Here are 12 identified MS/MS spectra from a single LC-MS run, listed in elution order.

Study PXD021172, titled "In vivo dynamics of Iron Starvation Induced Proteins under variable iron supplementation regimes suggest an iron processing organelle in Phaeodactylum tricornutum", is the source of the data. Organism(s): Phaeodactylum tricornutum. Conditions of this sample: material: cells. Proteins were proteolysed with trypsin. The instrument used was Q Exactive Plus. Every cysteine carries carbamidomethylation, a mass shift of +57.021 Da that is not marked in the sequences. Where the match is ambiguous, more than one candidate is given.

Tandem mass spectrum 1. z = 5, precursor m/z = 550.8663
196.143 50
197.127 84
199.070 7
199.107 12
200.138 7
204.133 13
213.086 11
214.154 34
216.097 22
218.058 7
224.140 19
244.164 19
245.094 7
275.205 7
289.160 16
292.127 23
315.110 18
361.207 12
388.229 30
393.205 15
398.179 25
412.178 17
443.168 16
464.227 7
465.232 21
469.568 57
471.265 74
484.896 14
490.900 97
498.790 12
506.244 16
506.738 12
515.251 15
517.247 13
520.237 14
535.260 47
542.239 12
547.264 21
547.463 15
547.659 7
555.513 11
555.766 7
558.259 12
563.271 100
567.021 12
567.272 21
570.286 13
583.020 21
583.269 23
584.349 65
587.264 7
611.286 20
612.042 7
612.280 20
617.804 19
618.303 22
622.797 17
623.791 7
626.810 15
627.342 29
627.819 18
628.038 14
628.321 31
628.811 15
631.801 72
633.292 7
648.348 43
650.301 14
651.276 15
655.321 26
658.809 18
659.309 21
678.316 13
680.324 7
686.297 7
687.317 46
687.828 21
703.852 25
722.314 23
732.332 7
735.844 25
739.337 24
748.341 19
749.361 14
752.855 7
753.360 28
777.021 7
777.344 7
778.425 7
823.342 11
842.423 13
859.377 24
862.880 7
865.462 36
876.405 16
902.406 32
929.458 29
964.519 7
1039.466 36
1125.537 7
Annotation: 289.16 [y(2) +NR], 388.23 [y(3) +V], 535.26 [y(4) +M[+15.9949]], 648.35 [y(5) +L], 393.21 [y(6)^2 +H], 842.42 [y(7) +G], 929.46 [y(8) +S], 465.23 [y(8)^2], 658.81 [y(11)^2 +CQV], 687.32 [y(12)^2 +G], 735.84 [y(13)^2 +P], 490.90 [y(13)^3], 659.31 [y(17)^3], 739.34 [b(19)^3], 471.27 [y(4)-CH4SO], 584.35 [y(5)-CH4SO], 361.21 [y(6)-CH4SO^2], 778.43 [y(7)-CH4SO], 865.46 [y(8)-CH4SO], 964.52 [y(9)-CH4SO], 570.29 [y(10)-NH3^2], 626.81 [y(11)-CH4SO^2], 650.30 [y(11)-NH3^2], 655.32 [y(12)-CH4SO^2], 678.32 [y(12)-H2O^2], 703.85 [y(13)-CH4SO^2], 224.14 [b(2)-H2O], 515.25 [b(4)-H2O], 506.24 [b(8)-NH3^2], 1125.54 [b(9)-H2O], 563.27 [b(9)-H2O^2], 631.80 [b(10)-H2O^2], 680.32 [b(11)-H2O^2], 902.41 [b(15)-H2O^2], 214.15 [a(2)], 547.26 [precursor-H2O^5], 547.46 [precursor-NH3^5], 315.11 [internal PGC], 443.17 [internal PGCQ], 542.24 [internal PGCQV], 547.66 [precursor-NH3^5 13C]
Proposed peptides: {"QLYQQNRPDHPGCQVSGHLM[+15.9949]VNR": "99%"}
Theoretical neutral mass: 2749.2925 Da | Bond coverage: 11 of 22

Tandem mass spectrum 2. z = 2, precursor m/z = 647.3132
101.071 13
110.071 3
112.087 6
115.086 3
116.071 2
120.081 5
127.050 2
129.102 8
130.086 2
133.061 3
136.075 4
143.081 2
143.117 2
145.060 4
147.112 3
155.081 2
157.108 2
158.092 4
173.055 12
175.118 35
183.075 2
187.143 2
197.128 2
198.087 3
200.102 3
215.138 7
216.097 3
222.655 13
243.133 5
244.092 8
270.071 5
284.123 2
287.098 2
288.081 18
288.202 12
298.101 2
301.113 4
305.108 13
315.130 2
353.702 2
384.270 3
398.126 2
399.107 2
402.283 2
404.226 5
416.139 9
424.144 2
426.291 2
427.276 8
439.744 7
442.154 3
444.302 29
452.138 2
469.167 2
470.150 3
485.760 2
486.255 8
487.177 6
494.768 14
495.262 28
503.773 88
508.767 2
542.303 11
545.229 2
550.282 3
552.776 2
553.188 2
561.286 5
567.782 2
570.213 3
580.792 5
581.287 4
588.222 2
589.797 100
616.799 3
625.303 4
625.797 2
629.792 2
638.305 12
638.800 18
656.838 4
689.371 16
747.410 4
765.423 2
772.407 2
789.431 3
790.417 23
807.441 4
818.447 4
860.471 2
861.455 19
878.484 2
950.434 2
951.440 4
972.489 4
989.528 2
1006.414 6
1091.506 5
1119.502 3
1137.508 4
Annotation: 175.12 [y(1) +R], 288.20 [y(2) +L], 444.30 [y(3) +R], 353.70 [y(5)^2 +FD], 807.44 [y(6) +T], 404.23 [y(6)^2], 878.48 [y(7) +A], 439.74 [y(7)^2], 503.77 [y(8)^2 +Q], 561.29 [y(9)^2 +D], 589.80 [y(10)^2 +G], 173.06 [b(2) +DG], 288.08 [b(3) +D], 416.14 [b(4) +Q], 487.18 [b(5) +A], 588.22 [b(6) +T], 1006.41 [b(9) +FDR], 1119.50 [b(10) +L], 157.11 [y(1)-H2O], 158.09 [y(1)-NH3], 426.29 [y(3)-H2O], 427.28 [y(3)-NH3], 542.30 [y(4)-NH3], 689.37 [y(5)-NH3], 789.43 [y(6)-H2O], 790.42 [y(6)-NH3], 860.47 [y(7)-H2O], 861.46 [y(7)-NH3], 494.77 [y(8)-H2O^2], 495.26 [y(8)-NH3^2], 552.78 [y(9)-NH3^2], 580.79 [y(10)-H2O^2], 581.29 [y(10)-NH3^2], 270.07 [b(3)-H2O], 398.13 [b(4)-H2O], 469.17 [b(5)-H2O], 470.15 [b(5)-NH3], 570.21 [b(6)-H2O], 145.06 [a(2)], 1091.51 [a(10)], 638.31 [precursor-H2O^2], 638.80 [precursor-NH3^2], 200.10 [internal QA], 216.10 [internal DQ-CO], 244.09 [internal DQ], 301.11 [internal GDQ], 315.13 [internal DQA], 101.07 [imm Q], 112.09 [imm R-NH3], 120.08 [imm F]
Proposed peptides: {"DGDQATFDRLR": "99%"}
Theoretical neutral mass: 1292.6109 Da | Bond coverage: 9 of 10

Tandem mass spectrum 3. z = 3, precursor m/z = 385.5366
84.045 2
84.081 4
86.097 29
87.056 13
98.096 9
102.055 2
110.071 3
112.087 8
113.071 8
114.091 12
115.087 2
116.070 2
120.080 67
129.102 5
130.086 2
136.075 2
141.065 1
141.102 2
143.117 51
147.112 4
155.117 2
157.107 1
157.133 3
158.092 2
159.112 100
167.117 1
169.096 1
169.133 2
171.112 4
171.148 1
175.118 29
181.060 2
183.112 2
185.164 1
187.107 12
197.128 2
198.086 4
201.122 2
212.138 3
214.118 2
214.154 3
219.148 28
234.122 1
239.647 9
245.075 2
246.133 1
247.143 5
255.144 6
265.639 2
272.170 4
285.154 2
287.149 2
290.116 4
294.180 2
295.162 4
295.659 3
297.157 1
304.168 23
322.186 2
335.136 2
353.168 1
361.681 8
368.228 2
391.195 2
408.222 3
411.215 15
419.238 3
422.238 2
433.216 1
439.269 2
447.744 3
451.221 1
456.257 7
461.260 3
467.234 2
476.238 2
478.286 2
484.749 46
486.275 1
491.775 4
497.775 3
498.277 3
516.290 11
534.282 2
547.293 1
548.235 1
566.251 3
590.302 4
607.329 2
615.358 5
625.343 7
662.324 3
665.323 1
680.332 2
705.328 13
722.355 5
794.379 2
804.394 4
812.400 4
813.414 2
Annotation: 175.12 [y(1) +R], 478.29 [y(3) +FR], 239.65 [y(3)^2], 607.33 [y(4) +E], 304.17 [y(4)^2], 722.36 [y(5) +D], 361.68 [y(5)^2], 411.22 [y(6)^2 +V], 484.75 [y(7)^2 +F], 534.28 [y(8)^2 +V], 187.11 [b(2) +SV], 157.11 [y(1)-H2O], 158.09 [y(1)-NH3], 461.26 [y(3)-NH3], 590.30 [y(4)-NH3], 295.16 [y(4)-H2O^2], 705.33 [y(5)-NH3], 353.17 [y(5)-NH3^2], 804.39 [y(6)-NH3], 476.24 [y(7)-NH3^2], 169.10 [b(2)-H2O], 159.11 [a(2)], 219.15 [internal VF-CO], 245.08 [internal DE], 247.14 [internal VF], 433.22 [internal EFR], 84.05 [imm E-H2O], 102.06 [imm E], 112.09 [imm R-NH3], 120.08 [imm F]
Proposed peptides: {"SVFVDEFRR": "99%"}
Theoretical neutral mass: 1153.5880 Da | Bond coverage: 7 of 8

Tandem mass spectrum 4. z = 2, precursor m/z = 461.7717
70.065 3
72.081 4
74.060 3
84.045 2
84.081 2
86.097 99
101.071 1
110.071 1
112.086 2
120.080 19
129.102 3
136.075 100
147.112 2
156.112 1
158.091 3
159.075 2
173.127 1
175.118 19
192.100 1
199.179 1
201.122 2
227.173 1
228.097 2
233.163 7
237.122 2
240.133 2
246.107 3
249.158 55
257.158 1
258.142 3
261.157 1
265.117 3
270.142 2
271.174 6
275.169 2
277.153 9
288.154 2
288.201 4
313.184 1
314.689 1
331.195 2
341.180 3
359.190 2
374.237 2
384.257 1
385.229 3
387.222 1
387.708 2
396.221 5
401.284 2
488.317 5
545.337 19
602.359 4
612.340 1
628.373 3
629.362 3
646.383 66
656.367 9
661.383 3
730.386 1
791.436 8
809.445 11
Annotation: 175.12 [y(1) +R], 288.20 [y(2) +L], 401.28 [y(3) +I], 488.32 [y(4) +S], 545.34 [y(5) +G], 646.38 [y(6) +T], 809.45 [y(7) +Y], 277.15 [b(2) +LY], 158.09 [y(1)-NH3], 271.17 [y(2)-NH3], 384.26 [y(3)-NH3], 628.37 [y(6)-H2O], 629.36 [y(6)-NH3], 314.69 [y(6)-H2O^2], 791.44 [y(7)-H2O], 396.22 [y(7)-H2O^2], 249.16 [a(2)], 159.08 [internal TG], 173.13 [internal SI-CO], 199.18 [internal IL-CO], 201.12 [internal SI], 227.17 [internal IL], 228.10 [internal TGS-H2O], 237.12 [internal YT-CO], 240.13 [internal GSI-H2O], 246.11 [internal TGS], 258.14 [internal GSI], 265.12 [internal YT], 359.19 [internal TGSI], 74.06 [imm T], 86.10 [imm L/I], 112.09 [imm R-NH3], 136.08 [imm Y]
Proposed peptides: {"LYTGSILR": "99%"}
Theoretical neutral mass: 921.5284 Da | Bond coverage: 7 of 7

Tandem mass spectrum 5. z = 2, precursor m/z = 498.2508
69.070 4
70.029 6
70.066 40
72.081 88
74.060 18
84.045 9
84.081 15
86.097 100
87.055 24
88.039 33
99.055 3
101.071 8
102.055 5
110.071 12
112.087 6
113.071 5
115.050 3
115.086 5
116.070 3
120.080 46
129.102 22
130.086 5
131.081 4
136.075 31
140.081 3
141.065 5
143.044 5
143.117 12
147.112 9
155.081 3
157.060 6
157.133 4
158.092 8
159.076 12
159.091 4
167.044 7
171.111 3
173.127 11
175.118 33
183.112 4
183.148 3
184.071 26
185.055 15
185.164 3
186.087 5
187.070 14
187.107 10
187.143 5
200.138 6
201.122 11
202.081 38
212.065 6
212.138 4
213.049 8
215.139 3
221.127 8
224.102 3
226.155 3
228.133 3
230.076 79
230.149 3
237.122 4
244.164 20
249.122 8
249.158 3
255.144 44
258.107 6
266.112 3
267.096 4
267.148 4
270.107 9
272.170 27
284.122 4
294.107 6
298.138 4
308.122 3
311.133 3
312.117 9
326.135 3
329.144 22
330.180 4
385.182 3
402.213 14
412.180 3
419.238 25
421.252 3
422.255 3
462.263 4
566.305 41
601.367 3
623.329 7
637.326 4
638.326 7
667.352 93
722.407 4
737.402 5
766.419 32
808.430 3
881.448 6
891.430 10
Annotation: 175.12 [y(1) +R], 272.17 [y(2) +P], 419.24 [y(3) +F], 566.31 [y(4) +F], 667.35 [y(5) +T], 766.42 [y(6) +V], 881.45 [y(7) +D], 230.08 [b(2) +ND], 329.14 [b(3) +V], 158.09 [y(1)-NH3], 255.14 [y(2)-NH3], 402.21 [y(3)-NH3], 212.07 [b(2)-H2O], 213.05 [b(2)-NH3], 311.13 [b(3)-H2O], 312.12 [b(3)-NH3], 412.18 [b(4)-H2O], 87.06 [a(1)], 202.08 [a(2)], 173.13 [internal VT-CO], 183.11 [internal VT-H2O], 201.12 [internal VT], 221.13 [internal TF-CO], 249.12 [internal TF], 70.07 [imm P], 72.08 [imm V], 74.06 [imm T], 88.04 [imm D], 112.09 [imm R-NH3], 120.08 [imm F]
Proposed peptides: {"NDVTFFPR": "99%"}
Theoretical neutral mass: 994.4872 Da | Bond coverage: 7 of 7

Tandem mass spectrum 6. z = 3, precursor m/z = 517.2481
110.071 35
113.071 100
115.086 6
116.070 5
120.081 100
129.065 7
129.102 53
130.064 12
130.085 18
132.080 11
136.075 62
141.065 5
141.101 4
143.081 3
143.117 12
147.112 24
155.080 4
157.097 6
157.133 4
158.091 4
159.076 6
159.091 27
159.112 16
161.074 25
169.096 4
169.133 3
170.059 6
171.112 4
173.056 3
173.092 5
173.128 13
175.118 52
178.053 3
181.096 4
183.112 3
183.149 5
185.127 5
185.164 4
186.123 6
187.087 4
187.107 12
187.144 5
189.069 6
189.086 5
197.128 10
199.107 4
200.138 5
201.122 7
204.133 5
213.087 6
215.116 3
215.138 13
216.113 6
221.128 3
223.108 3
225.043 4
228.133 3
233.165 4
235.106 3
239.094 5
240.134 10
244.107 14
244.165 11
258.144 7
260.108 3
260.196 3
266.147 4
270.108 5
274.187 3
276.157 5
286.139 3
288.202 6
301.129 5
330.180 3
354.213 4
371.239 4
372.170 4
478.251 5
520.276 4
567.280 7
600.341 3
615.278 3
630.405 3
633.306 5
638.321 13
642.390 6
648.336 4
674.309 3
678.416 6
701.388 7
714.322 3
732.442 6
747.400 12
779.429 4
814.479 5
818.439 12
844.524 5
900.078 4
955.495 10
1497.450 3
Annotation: 147.11 [y(1) +K], 276.16 [y(2) +E], 520.28 [y(4) +ML], 648.34 [y(5) +Q], 747.40 [y(6) +V], 818.44 [y(7) +A], 955.50 [y(8) +H], 478.25 [y(8)^2], 189.07 [b(2) +GM], 129.10 [y(1)-H2O], 130.09 [y(1)-NH3], 258.14 [y(2)-H2O], 161.07 [a(2)], 110.07 [imm H], 136.08 [imm Y], 159.09 [imm W]
Proposed peptides: {"GMGWYHAVQMLEK": "99%"}
Theoretical neutral mass: 1548.7217 Da | Bond coverage: 8 of 12

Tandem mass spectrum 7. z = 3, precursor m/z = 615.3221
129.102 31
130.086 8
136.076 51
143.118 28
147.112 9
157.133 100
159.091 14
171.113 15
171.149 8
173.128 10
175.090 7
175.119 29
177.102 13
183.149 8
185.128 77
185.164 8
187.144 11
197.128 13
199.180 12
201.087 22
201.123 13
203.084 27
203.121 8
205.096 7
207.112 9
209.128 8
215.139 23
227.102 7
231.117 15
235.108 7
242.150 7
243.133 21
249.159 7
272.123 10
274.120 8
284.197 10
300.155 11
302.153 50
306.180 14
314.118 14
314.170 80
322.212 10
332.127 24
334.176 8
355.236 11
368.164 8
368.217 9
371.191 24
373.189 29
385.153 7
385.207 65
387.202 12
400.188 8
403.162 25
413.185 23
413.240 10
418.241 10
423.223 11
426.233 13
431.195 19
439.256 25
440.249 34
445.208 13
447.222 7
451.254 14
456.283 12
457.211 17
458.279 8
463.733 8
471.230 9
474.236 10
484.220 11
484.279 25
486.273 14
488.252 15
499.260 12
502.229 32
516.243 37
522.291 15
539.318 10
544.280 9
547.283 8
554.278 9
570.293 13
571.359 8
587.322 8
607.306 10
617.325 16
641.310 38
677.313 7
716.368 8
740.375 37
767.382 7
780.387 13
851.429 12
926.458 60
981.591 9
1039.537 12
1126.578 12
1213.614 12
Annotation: 175.12 [y(1) +R], 554.28 [y(5)], 641.31 [y(6) +S], 740.38 [y(7) +V], 926.46 [y(8) +W], 463.73 [y(8)^2], 1039.54 [y(9) +I], 1126.58 [y(10) +S], 1213.61 [y(11) +S], 607.31 [y(11)^2], 185.13 [b(2) +AI], 314.17 [b(3) +E], 484.28 [b(5) +IG], 157.13 [a(2)], 456.28 [a(5)], 300.16 [internal EIG], 373.19 [internal WVS], 387.20 [internal SIW], 413.24 [internal IEIG], 447.22 [internal EIGF], 474.24 [internal SSIW], 486.27 [internal SIWV], 159.09 [imm W]
Proposed peptides: {"AIEIGFSSIWVSNHGAR": "99%"}
Theoretical neutral mass: 1842.9377 Da | Bond coverage: 11 of 16

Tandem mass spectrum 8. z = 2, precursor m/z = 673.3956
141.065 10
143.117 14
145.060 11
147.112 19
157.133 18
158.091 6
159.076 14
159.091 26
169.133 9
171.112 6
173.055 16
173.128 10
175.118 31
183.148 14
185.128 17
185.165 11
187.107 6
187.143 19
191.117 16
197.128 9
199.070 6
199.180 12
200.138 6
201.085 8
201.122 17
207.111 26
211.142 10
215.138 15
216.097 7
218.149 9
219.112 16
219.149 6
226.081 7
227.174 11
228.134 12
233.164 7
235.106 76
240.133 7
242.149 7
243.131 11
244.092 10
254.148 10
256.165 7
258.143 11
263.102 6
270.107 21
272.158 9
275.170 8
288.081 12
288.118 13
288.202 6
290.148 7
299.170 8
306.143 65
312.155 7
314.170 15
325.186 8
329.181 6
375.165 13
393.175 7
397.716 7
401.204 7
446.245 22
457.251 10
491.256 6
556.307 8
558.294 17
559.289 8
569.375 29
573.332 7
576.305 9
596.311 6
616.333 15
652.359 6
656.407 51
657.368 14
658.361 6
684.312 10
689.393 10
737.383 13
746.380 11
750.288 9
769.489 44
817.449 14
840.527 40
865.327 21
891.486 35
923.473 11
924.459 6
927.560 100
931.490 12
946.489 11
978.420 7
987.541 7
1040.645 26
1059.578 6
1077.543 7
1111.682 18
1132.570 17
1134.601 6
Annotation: 175.12 [y(1) +R], 288.20 [y(2) +L], 569.38 [y(5) +PAL], 656.41 [y(6) +S], 769.49 [y(7) +L], 840.53 [y(8) +A], 927.56 [y(9) +S], 1040.65 [y(10) +L], 1111.68 [y(11) +A], 235.11 [b(2) +YA], 306.14 [b(3) +A], 158.09 [y(1)-NH3], 559.29 [b(6)-H2O], 207.11 [a(2)], 254.15 [internal ALS-H2O], 256.17 [internal AAL], 272.16 [internal ALS]
Proposed peptides: {"YAALSALSPALLR": "99%"}
Theoretical neutral mass: 1344.7765 Da | Bond coverage: 9 of 12
Probable second peptide in the scan: ASEILEALLADPHVTPNAR [z=3] - 159.08 [b(2)], 288.12 [b(3)], 401.20 [b(4)], 457.25 [y(4)], 558.29 [y(5)], 657.37 [y(6)], 1077.54 [y(10)]

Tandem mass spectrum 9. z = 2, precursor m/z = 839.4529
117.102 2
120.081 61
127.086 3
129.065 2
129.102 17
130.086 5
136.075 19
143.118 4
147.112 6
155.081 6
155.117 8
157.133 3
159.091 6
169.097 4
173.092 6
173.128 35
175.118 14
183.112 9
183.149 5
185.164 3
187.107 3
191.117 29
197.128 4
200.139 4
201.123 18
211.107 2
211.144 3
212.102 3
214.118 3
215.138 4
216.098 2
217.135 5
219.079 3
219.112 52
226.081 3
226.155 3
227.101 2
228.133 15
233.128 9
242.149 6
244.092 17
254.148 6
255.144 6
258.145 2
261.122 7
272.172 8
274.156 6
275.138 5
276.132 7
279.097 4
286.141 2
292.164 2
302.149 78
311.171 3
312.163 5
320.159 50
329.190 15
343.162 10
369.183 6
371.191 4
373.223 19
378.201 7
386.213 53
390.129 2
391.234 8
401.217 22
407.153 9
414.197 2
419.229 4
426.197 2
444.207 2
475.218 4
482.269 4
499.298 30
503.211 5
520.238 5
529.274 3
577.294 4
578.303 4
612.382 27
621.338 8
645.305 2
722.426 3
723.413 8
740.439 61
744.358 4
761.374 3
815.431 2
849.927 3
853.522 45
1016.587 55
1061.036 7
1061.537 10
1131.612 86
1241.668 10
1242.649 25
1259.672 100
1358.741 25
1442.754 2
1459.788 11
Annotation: 175.12 [y(1) +R], 272.17 [y(2) +P], 329.19 [y(3) +G], 386.21 [y(4) +G], 499.30 [y(5) +L], 612.38 [y(6) +L], 740.44 [y(7) +Q], 853.52 [y(8) +I], 1016.59 [y(9) +Y], 1131.61 [y(10) +D], 1259.67 [y(11) +Q], 1358.74 [y(12) +V], 1459.79 [y(13) +T], 219.11 [b(2) +FA], 320.16 [b(3) +T], 419.23 [b(4) +V], 255.14 [y(2)-NH3], 312.16 [y(3)-NH3], 369.18 [y(4)-NH3], 482.27 [y(5)-NH3], 723.41 [y(7)-NH3], 1241.67 [y(11)-H2O], 1242.65 [y(11)-NH3], 621.34 [y(11)-H2O^2], 1442.75 [y(13)-NH3], 302.15 [b(3)-H2O], 401.22 [b(4)-H2O], 529.27 [b(5)-H2O], 191.12 [a(2)], 292.16 [a(3)], 391.23 [a(4)], 127.09 [internal GP-CO], 155.08 [internal GP], 173.09 [internal AT], 173.13 [internal TV-CO], 183.11 [internal TV-H2O], 200.14 [internal VQ-CO], 201.12 [internal TV], 212.10 [internal GGP], 216.10 [internal QD-CO], 228.13 [internal VQ], 242.15 [internal IQ], 244.09 [internal QD], 279.10 [internal DY], 343.16 [internal VQD], 407.15 [internal QDY], 444.21 [internal TVQD], 520.24 [internal QDYI], 120.08 [imm F], 136.08 [imm Y]
Proposed peptides: {"FATVQDYIQLLGGPR": "99%"}
Theoretical neutral mass: 1676.8886 Da | Bond coverage: 13 of 14

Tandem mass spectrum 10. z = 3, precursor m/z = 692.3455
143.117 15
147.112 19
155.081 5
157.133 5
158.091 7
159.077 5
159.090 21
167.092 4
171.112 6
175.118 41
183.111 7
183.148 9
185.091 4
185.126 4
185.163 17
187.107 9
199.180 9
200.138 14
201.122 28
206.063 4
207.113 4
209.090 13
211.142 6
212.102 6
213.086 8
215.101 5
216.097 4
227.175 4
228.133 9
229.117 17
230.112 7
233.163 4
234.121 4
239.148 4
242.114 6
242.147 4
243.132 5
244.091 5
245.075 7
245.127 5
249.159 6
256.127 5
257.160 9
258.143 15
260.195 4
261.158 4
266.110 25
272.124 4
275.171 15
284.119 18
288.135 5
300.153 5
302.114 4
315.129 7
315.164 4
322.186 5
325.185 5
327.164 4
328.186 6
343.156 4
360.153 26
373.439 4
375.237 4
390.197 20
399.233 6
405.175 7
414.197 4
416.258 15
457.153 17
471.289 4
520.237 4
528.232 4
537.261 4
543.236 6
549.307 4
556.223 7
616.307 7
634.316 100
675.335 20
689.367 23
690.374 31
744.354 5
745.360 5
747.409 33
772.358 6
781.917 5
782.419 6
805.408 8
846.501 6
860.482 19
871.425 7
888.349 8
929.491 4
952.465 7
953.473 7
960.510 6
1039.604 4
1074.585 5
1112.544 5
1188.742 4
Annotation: 147.11 [y(1) +K], 275.17 [y(2) +Q], 390.20 [y(3) +D], 537.26 [y(4) +F], 634.32 [y(5) +P], 747.41 [y(6) +L], 860.48 [y(7) +L], 1074.59 [y(9) +DV], 888.35 [b(9)], 257.16 [y(2)-H2O], 258.14 [y(2)-NH3], 520.24 [y(4)-NH3], 616.31 [y(5)-H2O], 213.09 [b(2)-H2O], 457.15 [b(4)-H2O], 556.22 [b(5)-H2O], 244.09 [internal GDA], 272.12 [internal DVG], 300.15 [internal ALD], 315.13 [internal GDAA], 328.19 [internal LDV], 360.15 [internal PFD]
Proposed peptides: {"ETEDVGDAALDVLLPFDQK": "99%"}
Theoretical neutral mass: 2074.0106 Da | Bond coverage: 9 of 18

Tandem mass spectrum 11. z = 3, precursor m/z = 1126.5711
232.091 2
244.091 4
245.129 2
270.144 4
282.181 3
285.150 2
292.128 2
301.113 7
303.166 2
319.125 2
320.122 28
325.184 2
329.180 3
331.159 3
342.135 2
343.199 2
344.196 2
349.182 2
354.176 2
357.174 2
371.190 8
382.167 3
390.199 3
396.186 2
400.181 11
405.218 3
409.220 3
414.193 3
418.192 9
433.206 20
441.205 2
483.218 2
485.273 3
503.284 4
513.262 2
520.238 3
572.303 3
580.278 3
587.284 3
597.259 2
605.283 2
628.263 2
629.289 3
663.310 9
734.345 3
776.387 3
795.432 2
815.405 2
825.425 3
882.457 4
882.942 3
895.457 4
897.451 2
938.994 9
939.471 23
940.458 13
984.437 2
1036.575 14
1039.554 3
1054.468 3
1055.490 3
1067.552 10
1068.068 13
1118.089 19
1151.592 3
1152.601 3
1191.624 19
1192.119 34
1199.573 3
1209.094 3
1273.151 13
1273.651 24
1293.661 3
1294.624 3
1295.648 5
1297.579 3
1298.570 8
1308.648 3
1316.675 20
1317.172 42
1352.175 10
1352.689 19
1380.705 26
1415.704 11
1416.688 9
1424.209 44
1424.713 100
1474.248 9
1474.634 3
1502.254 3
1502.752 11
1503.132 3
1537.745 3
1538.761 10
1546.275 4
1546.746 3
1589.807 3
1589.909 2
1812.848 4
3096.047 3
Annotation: 349.18 [y(3) +SSR], 795.43 [y(7)], 1036.58 [y(10) +LGA], 1151.59 [y(11) +D], 825.43 [y(15)^2], 882.46 [y(16)^2 +N], 938.99 [y(17)^2 +I], 1067.55 [y(20)^2 +GSI], 1118.09 [y(21)^2 +T], 1191.62 [y(22)^2 +F], 1273.15 [y(23)^2 +Y], 1316.68 [y(24)^2 +S], 1352.18 [y(25)^2 +A], 1380.71 [y(26)^2 +G], 1424.21 [y(27)^2 +S], 1502.25 [y(29)^2 +GV], 245.13 [y(2)-NH3], 1415.70 [y(27)-NH3^2], 270.14 [b(3)-H2O], 357.17 [b(4)-H2O], 414.19 [b(5)-H2O], 513.26 [b(6)-H2O], 815.41 [b(10)-H2O], 232.09 [internal SSG], 292.13 [internal GAY], 319.13 [internal SSSG], 331.16 [internal SSGV], 1152.60 [y(11) 13C], 1192.12 [y(22)^2 13C], 1273.65 [y(23)^2 13C], 1317.17 [y(24)^2 13C], 1424.71 [y(27)^2 13C]
Proposed peptides: {"ISSSGVSGASYFTGSIINQVRDDLGAYLAVSSR": "99%"}
Theoretical neutral mass: 3376.6899 Da | Bond coverage: 16 of 32

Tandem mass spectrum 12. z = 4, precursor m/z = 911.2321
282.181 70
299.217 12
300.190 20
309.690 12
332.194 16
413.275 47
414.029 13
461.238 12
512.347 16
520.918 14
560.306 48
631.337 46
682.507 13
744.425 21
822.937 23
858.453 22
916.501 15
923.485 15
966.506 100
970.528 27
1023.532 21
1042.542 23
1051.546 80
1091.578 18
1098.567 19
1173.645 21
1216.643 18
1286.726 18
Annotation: 332.19 [y(3) +NAK], 461.24 [y(4) +E], 560.31 [y(5) +V], 631.34 [y(6) +A], 744.43 [y(7) +L], 916.50 [y(9) +AT], 1173.65 [y(11) +EK], 1286.73 [y(12) +L], 822.94 [y(15)^2 +TQE], 858.45 [y(16)^2 +A], 966.51 [y(18)^2 +SE], 1051.55 [y(20)^2 +GL], 300.19 [b(3) +VTV], 413.28 [b(4) +L], 512.35 [b(5) +V], 1098.57 [b(10)], 1042.54 [y(20)-H2O^2], 282.18 [b(3)-H2O]
Proposed peptides: {"VTVLVNDVEELTDIGLSEATQELEKATLAVENAK": "90%"}
Theoretical neutral mass: 3640.8935 Da | Bond coverage: 16 of 33